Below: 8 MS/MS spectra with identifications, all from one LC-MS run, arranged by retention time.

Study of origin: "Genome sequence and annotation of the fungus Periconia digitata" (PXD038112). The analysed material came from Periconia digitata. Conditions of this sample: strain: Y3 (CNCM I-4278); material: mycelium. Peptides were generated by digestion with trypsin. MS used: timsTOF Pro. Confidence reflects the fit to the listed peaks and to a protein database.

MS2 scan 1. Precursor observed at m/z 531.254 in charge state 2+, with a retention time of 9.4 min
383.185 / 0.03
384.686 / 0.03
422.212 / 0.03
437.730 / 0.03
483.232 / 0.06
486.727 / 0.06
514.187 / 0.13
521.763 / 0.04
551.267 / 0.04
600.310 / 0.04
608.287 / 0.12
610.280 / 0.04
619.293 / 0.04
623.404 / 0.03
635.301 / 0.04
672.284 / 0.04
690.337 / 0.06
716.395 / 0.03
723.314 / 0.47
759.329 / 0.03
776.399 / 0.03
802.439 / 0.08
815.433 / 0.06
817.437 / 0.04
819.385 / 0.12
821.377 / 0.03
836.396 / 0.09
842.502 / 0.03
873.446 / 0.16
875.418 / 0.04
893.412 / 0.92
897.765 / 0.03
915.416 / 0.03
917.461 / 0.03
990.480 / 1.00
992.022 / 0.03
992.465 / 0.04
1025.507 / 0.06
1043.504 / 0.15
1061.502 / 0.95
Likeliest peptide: APGLDGETSSK [0.99]
Calculated monoisotopic mass: 1060.5037 Da | Source protein: HTH La-type RNA-binding domain-containing protein (PDIGIT_LOCUS914, A0A9W4U2B0)
Annotated peaks: y10 990.480, p 1061.502, y9 893.412, y7 723.314, y6 608.287, y8 836.396, y10-H2O²⁺ 486.727, y5 551.267, y9-H2O 875.418, b10 915.416

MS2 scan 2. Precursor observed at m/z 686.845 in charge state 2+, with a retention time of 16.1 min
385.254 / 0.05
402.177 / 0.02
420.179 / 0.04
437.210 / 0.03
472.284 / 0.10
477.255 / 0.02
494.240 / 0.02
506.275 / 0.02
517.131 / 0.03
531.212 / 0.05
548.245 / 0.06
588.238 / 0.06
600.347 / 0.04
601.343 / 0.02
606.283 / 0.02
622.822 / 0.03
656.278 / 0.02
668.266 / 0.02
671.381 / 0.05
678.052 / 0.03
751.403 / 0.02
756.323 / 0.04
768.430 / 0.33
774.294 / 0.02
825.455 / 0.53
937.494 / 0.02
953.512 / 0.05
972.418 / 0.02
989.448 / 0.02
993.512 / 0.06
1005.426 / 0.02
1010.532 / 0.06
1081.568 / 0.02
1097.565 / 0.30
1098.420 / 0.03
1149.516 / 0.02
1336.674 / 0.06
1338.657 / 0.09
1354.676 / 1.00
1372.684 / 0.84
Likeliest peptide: QFSGQGPAQSPLR [0.99]
Calculated monoisotopic mass: 1371.6895 Da | Source protein: Uncharacterized protein (PDIGIT_LOCUS6694, A0A9W4UCF4)
Annotated peaks: p 1372.684, y8 825.455, y7 768.430, y11 1097.565, y4 472.284, b5 548.245, y10 1010.532, b6-NH3 588.238, y10-NH3 993.512, y9 953.512, y6 671.381, b5-NH3 531.212, y3 385.254, y5 600.347, b8-NH3 756.323, y12²⁺ 622.822, b4-H2O 402.177, y9²⁺ 477.255, y7-NH3 751.403

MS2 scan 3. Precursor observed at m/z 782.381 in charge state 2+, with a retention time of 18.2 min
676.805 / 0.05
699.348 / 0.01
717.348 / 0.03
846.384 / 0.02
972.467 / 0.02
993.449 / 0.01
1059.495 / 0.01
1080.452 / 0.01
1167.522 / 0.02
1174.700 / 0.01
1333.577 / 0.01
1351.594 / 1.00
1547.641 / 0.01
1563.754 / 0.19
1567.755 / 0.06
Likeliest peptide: LVPSSSFEGAENQAK [0.90]
Calculated monoisotopic mass: 1562.7577 Da | Source protein: FAD-binding PCMH-type domain-containing protein (PDIGIT_LOCUS13729, A0A9W4XQH9)
Annotated peaks: y13 1351.594, p 1563.754, y7 717.348, y8 846.384, y11 1167.522, y13-H2O 1333.577, y9 993.449

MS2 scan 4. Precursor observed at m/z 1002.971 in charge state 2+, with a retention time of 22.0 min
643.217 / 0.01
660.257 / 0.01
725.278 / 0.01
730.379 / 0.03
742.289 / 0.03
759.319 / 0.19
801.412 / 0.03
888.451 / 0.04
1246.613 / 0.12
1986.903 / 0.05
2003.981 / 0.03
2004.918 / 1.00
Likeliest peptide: SDSQNQVPNFSAPSGQSVR [0.90]
Calculated monoisotopic mass: 2003.9297 Da | Source protein: Uncharacterized protein (PDIGIT_LOCUS6694, A0A9W4UCF4)
Annotated peaks: p 2004.918, b7 759.319, y12 1246.613, y9 888.451, y7 730.379, y8 801.412, b7-NH3 742.289, b6 660.257, b6-NH3 643.217

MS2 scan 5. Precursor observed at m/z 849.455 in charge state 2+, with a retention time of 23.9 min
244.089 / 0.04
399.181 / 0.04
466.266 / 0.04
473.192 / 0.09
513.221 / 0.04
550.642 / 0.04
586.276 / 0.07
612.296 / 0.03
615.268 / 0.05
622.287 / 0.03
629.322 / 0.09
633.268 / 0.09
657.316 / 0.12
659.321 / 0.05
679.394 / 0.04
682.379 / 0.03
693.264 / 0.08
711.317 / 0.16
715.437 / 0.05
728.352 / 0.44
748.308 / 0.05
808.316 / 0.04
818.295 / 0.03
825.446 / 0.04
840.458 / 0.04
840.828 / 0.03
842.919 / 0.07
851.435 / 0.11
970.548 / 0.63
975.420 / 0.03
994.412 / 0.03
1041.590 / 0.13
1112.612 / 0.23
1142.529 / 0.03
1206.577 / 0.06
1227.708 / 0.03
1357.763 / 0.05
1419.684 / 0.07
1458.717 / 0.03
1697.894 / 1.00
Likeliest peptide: TNEQLAAPTGASPTLVK [0.90]
Calculated monoisotopic mass: 1696.8996 Da | Source protein: O-methyltransferase (PDIGIT_LOCUS7269, A0A9W4UE31)
Annotated peaks: p 1697.894, y10 970.548, b7 728.352, y12 1112.612, b7-NH3 711.317, y11 1041.590, b6 657.316, b4 473.192, a6 629.322, b5 586.276, y7 715.437, p-H2O²⁺ 840.458, internal-NE 244.089

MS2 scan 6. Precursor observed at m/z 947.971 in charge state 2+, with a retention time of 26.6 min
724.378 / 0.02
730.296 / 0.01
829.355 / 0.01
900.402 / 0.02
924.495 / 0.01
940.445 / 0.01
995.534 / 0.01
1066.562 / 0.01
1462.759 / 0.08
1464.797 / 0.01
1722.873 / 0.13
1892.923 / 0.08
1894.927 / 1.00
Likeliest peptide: GDPYPAEVAATVHAVNQR [0.90]
Calculated monoisotopic mass: 1893.9333 Da | Source protein: Ferrochelatase (PDIGIT_LOCUS7558, A0A9W4UGC4)
Annotated peaks: p 1894.927, y16 1722.873, y14 1462.759, b9 900.402, y6 724.378, y9 995.534, b7 730.296, y8 924.495, y10 1066.562

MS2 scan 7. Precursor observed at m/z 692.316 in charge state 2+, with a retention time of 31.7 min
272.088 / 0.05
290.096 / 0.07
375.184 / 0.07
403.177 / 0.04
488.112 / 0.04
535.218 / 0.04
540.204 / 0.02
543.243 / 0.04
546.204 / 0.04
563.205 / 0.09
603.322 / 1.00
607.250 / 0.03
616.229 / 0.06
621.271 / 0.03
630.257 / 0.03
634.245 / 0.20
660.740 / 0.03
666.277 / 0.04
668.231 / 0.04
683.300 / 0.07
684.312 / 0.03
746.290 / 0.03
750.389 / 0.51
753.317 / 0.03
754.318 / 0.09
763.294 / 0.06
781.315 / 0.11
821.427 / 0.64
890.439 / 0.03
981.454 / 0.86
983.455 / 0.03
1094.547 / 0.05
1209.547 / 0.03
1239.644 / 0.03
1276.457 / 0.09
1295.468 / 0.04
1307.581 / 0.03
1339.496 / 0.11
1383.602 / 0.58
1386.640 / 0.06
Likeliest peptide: SSDLC[Carbamidomethyl]AFPSFPR [0.99]
Calculated monoisotopic mass: 1382.6289 Da | Source protein: Protein transport protein SEC24 (PDIGIT_LOCUS8066, A0A9W4UHI9)
Annotated peaks: y5 603.322, y8 981.454, y7 821.427, y6 750.389, b6 634.245, b7 781.315, b5 563.205, a4 375.184, b3 290.096, b7-H2O 763.294, b6-H2O 616.229, y9 1094.547, b3-H2O 272.088, a5 535.218, b4 403.177, a7 753.317

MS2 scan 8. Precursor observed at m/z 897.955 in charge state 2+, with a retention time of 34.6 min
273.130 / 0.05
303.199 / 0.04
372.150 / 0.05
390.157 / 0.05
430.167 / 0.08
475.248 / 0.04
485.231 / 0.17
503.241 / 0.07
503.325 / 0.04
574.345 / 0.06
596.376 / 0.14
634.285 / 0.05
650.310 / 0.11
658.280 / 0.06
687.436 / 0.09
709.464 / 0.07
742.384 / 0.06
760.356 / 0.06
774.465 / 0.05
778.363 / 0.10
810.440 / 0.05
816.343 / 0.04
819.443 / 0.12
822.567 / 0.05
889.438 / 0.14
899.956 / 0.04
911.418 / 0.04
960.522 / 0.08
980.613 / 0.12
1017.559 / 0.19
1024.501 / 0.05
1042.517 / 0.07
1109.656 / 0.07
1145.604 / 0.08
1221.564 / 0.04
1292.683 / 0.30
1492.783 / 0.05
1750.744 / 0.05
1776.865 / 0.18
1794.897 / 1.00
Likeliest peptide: STNSIFQGADSIATVVGK [0.99]
Calculated monoisotopic mass: 1793.9159 Da | Source protein: FACT complex subunit (PDIGIT_LOCUS9132, A0A9W4UJA0)
Annotated peaks: p 1794.897, y13 1292.683, y11 1017.559, b5-H2O 485.231, p-NH3²⁺ 889.438, b6 650.310, b7 778.363, y7 687.436, y10 960.522, y12 1145.604, b5 503.241, y6 574.345, b7-H2O 760.356, y15 1492.783, b4 390.157, b4-H2O 372.150, y8 774.465, a5 475.248, y3 303.199, b12 1221.564